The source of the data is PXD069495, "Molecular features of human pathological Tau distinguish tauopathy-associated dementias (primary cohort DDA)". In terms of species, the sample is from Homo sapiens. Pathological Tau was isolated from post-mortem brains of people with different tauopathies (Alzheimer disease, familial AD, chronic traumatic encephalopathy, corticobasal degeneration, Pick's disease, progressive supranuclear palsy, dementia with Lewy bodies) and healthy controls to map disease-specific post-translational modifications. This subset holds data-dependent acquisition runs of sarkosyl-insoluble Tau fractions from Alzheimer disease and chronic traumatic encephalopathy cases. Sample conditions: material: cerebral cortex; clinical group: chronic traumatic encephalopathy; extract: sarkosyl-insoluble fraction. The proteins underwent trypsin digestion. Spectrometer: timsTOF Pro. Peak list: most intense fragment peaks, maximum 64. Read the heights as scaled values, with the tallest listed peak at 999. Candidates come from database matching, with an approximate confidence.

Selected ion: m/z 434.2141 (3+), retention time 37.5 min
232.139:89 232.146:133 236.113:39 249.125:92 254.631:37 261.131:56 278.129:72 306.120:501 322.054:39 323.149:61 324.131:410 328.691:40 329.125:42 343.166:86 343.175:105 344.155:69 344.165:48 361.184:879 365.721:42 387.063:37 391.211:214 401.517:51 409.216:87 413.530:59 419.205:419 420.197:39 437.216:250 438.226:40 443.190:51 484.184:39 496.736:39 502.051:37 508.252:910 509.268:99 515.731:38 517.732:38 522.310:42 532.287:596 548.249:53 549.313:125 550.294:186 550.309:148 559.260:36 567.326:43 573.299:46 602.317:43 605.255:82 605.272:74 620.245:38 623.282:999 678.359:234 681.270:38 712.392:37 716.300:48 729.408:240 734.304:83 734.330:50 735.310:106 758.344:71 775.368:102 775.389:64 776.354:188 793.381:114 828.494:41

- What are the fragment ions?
  * 232.139 = y2 +GR
* 361.184 = y3 +E
* 508.252 = y4 +F
* 254.631 = y4^2+
* 623.282 = y5 +D
* 324.131 = b3 +EGH
* 437.216 = b4 +I
* 550.294 = b5 +L
* 678.359 = b6 +Q
* 793.381 = b7 +D
* 343.175 = y3-H2O
* 344.155 = y3-NH3
* 605.272 = y5-H2O
* 734.304 = y6-NH3
* 306.120 = b3-H2O
* 419.205 = b4-H2O
* 532.287 = b5-H2O
* 775.368 = b7-H2O
* 776.354 = b7-NH3

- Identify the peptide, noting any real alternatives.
  EGHILQDFEGR
Confidence in the match: 99%